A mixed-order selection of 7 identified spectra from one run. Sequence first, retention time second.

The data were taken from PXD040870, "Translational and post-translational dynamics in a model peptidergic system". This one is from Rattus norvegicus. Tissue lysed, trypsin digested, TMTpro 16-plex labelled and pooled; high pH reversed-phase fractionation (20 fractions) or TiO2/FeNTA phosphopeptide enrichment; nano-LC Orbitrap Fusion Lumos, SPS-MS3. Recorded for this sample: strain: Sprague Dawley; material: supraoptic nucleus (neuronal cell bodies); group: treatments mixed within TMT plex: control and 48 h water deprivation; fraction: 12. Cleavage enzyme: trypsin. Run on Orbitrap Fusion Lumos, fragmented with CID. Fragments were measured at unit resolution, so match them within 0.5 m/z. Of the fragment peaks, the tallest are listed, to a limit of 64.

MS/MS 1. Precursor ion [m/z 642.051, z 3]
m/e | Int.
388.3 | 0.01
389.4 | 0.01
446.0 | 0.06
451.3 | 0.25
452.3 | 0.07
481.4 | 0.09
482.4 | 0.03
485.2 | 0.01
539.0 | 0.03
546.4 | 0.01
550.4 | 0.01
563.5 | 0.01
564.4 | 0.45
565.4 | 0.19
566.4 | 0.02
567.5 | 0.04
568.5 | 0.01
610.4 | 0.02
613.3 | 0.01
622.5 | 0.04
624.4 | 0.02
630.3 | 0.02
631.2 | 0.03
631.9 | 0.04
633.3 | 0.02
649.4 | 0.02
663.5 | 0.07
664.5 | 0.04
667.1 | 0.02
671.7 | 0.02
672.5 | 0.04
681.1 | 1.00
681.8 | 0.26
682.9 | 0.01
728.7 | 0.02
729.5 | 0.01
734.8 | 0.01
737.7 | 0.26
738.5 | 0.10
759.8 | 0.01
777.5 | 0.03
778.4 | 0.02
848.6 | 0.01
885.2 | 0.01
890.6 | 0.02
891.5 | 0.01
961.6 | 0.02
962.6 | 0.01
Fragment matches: {"451.3": "y1", "564.4": "y2", "663.5": "y3", "649.4": "b4", "777.5": "b5", "890.6": "b6", "446.0": "b6^2", "961.6": "b7", "481.4": "b7^2", "539.0": "b8^2", "567.5": "b9^2", "681.1": "b11^2", "737.7": "b12^2", "622.5": "b10-H2O^2", "452.3": "y1+i", "565.4": "y2+i", "664.5": "y3+i", "778.4": "b5+i", "891.5": "b6+i", "962.6": "b7+i"}
Assignment: (+304.21)-SSAVQLADGQVLK(+304.21)
P(correct): 0.99
Retention time: 87.7 min

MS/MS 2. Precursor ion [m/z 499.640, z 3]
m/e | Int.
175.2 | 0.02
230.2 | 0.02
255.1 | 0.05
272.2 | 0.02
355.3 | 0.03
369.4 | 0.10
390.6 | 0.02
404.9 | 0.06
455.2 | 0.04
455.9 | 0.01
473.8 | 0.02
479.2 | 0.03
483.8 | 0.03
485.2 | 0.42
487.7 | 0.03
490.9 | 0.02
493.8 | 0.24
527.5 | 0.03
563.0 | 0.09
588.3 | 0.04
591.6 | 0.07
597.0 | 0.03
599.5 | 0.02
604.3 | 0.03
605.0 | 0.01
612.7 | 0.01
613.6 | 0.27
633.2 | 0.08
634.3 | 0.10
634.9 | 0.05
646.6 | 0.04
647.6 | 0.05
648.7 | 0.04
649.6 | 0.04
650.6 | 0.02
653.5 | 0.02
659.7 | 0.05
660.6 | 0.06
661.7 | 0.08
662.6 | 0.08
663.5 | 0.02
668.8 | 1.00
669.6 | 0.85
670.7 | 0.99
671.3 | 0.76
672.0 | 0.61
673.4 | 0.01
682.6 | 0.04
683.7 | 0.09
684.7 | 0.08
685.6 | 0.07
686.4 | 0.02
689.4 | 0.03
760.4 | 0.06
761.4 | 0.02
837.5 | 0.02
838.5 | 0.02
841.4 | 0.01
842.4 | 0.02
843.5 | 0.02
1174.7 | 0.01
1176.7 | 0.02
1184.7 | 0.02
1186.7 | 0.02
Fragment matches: {"272.2": "y2", "588.3": "y6", "689.4": "y7", "760.4": "y8", "369.4": "b1^2", "404.9": "b2^2", "483.8": "b4^2", "527.5": "b5^2", "563.0": "b6^2", "613.6": "b7^2", "661.7": "b8^2", "255.1": "y2-NH3", "355.3": "y3-H2O", "493.8": "parent-H2O^3", "761.4": "y8+i"}
Assignment: (+304.21)-K(+304.21)ATGSATPR
P(correct): 0.99
Retention time: 24.5 min

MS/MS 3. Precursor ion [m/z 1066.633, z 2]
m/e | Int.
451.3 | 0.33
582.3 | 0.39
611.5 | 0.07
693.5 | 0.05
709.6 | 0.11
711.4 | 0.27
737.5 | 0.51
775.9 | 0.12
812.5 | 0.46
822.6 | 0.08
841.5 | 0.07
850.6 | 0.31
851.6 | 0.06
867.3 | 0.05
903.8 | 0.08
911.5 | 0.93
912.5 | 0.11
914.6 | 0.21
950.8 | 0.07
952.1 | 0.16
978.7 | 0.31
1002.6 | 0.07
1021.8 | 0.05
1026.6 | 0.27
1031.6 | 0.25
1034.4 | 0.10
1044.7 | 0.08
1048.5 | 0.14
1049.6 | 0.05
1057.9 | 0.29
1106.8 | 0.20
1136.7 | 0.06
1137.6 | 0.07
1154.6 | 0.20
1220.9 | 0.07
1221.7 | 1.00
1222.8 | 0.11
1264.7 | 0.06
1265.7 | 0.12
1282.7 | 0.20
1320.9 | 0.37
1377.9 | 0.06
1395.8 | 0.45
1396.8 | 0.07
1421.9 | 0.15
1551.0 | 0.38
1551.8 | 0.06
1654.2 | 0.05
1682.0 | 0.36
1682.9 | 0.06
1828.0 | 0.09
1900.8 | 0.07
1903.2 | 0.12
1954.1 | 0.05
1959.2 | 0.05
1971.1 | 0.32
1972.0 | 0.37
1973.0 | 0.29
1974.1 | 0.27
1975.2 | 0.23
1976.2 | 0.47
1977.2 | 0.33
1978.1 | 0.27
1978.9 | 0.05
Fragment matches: {"451.3": "y1", "582.3": "y2", "711.4": "y3", "812.5": "y4", "911.5": "y5", "1026.6": "y6", "1154.6": "y7", "1282.7": "y8", "1395.8": "y9", "737.5": "b1", "850.6": "b2", "978.7": "b3", "1106.8": "b4", "1221.7": "b5", "611.5": "b5^2", "1320.9": "b6", "1421.9": "b7", "1551.0": "b8", "775.9": "b8^2", "1682.0": "b9", "841.5": "b9^2", "693.5": "y3-H2O", "1136.7": "y7-H2O", "1137.6": "y7-NH3", "1264.7": "y8-H2O", "1265.7": "y8-NH3", "1377.9": "y9-H2O", "709.6": "a1", "822.6": "a2", "950.8": "a3", "1057.9": "parent-H2O^2", "851.6": "b2+i", "912.5": "y5+i", "1222.8": "b5+i", "1396.8": "y9+i", "1551.8": "b8+i", "1682.9": "b9+i"}
Assignment: (+304.21)-K(+304.21)LQQDVTEMK(+304.21)
P(correct): 0.99
Retention time: 78.8 min

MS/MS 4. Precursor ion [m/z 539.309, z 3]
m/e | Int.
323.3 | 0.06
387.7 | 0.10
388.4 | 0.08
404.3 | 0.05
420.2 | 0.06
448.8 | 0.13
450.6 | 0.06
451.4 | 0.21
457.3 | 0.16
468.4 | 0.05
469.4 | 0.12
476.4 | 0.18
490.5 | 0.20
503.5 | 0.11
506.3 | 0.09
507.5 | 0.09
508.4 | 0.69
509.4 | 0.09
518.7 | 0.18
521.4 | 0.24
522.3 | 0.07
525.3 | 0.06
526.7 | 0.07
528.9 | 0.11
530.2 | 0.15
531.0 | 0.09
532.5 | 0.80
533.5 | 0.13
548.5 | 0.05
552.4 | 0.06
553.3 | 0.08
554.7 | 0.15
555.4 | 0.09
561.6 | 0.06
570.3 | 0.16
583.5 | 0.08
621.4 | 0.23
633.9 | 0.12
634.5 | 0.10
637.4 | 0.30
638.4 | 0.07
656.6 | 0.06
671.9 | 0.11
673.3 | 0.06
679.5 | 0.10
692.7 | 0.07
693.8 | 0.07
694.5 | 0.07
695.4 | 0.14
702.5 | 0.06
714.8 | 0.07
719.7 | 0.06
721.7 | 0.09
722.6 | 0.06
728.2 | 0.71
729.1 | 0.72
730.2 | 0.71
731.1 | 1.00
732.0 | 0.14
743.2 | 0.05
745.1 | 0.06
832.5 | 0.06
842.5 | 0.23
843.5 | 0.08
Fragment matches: {"451.4": "y1", "508.4": "y2", "637.4": "y3", "387.7": "y4^2", "525.3": "y6^2", "468.4": "b1", "695.4": "b3", "842.5": "b4", "490.5": "b5^2", "554.7": "b6^2", "583.5": "b7^2", "509.4": "y2+i", "638.4": "y3+i", "843.5": "b4+i"}
Assignment: (+304.21)-YVQFHEGK(+304.21)
P(correct): 0.99
Retention time: 63.1 min

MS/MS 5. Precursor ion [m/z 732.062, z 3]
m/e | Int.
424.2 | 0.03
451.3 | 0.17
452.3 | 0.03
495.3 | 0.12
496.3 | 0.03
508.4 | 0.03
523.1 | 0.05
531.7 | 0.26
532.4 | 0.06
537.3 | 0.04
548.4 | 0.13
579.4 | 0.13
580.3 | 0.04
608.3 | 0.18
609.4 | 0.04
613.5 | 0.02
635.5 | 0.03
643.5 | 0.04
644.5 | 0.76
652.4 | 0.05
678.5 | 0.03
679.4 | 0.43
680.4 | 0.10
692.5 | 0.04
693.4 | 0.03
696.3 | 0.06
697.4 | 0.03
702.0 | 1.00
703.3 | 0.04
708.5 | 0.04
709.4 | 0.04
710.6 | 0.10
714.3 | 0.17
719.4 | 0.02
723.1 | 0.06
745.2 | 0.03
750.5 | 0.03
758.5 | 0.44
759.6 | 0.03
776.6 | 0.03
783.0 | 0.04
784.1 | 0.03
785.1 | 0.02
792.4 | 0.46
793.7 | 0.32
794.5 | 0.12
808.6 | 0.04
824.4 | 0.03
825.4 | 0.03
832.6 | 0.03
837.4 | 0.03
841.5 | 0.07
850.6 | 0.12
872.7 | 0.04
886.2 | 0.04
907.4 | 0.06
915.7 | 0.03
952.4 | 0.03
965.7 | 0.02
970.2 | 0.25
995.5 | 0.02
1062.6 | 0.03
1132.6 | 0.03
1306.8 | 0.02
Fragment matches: {"451.3": "y1", "579.4": "y2", "708.5": "y3", "837.4": "y4", "1062.6": "y6", "531.7": "y6^2", "644.5": "y8^2", "702.0": "y9^2", "758.5": "y10^2", "850.6": "y12^2", "970.2": "y15^2", "424.2": "b5", "495.3": "b6", "608.3": "b7", "792.4": "b9", "907.4": "b10", "1132.6": "b12", "679.4": "b8 or b14^2", "452.3": "y1+i", "496.3": "b6+i", "609.4": "b7+i"}
Assignment: (+42.01)-AAAPAALALDPQPQEEQK(+304.21)
P(correct): 0.99
Retention time: 101.2 min

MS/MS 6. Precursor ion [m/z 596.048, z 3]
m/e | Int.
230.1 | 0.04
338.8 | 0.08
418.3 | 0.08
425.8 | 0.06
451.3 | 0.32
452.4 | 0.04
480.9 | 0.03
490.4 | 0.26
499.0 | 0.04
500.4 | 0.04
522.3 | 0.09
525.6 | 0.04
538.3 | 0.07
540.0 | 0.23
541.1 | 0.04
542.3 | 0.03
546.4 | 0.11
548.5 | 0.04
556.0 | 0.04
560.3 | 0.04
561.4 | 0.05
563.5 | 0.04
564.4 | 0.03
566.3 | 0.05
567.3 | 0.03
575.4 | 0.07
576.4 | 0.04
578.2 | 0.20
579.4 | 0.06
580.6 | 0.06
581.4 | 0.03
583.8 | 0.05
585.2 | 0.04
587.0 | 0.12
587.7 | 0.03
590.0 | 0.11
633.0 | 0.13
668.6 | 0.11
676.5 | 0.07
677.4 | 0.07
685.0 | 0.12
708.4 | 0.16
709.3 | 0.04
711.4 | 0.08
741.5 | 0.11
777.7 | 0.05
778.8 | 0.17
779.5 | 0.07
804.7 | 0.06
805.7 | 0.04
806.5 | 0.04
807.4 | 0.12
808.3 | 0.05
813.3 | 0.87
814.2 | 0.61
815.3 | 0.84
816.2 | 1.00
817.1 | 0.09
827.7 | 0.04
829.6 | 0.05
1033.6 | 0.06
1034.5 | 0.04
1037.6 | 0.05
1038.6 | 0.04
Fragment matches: {"451.3": "y1", "522.3": "y2", "708.4": "y4", "807.4": "y5", "685.0": "y7^2", "418.3": "b1", "425.8": "b2^2", "490.4": "b3^2", "540.0": "b4^2", "633.0": "b6^2", "668.6": "b7^2", "575.4": "y3-H2O", "590.0": "parent-H2O^3", "452.4": "y1+i", "709.3": "y4+i", "808.3": "y5+i"}
Assignment: (+304.21)-LK(+304.21)EVDAAK(+304.21)
P(correct): 0.99
Retention time: 67.6 min

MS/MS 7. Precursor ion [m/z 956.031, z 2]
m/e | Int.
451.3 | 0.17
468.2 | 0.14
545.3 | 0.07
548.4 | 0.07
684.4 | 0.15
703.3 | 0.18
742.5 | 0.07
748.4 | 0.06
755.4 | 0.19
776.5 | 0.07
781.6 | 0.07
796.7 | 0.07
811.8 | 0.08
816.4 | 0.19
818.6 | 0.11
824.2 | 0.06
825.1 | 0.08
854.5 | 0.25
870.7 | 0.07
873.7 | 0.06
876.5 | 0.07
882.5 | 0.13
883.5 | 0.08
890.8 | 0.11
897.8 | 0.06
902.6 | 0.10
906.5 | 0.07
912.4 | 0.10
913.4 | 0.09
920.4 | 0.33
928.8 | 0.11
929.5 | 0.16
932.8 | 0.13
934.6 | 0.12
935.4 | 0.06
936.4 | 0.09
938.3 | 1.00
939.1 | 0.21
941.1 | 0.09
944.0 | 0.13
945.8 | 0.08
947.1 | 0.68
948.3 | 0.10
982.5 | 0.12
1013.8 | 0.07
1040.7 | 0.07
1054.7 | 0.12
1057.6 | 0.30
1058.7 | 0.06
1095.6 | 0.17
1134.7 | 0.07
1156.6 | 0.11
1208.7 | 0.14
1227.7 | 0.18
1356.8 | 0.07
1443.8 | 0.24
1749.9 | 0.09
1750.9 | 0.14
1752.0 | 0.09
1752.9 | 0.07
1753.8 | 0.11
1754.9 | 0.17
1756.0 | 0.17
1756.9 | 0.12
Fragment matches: {"545.3": "y4", "703.3": "y6", "816.4": "y7", "929.5": "y8", "1057.6": "y9", "1156.6": "y10", "1227.7": "y11", "1356.8": "y12", "1443.8": "y13", "468.2": "b1", "684.4": "b3", "755.4": "b4", "854.5": "b5", "982.5": "b6", "1095.6": "b7", "1208.7": "b8", "1040.7": "y9-NH3", "947.1": "parent-H2O^2", "1058.7": "y9+i"}
Assignment: (+304.21)-YSEAVQLLSAELQR
P(correct): 0.99
Retention time: 119.2 min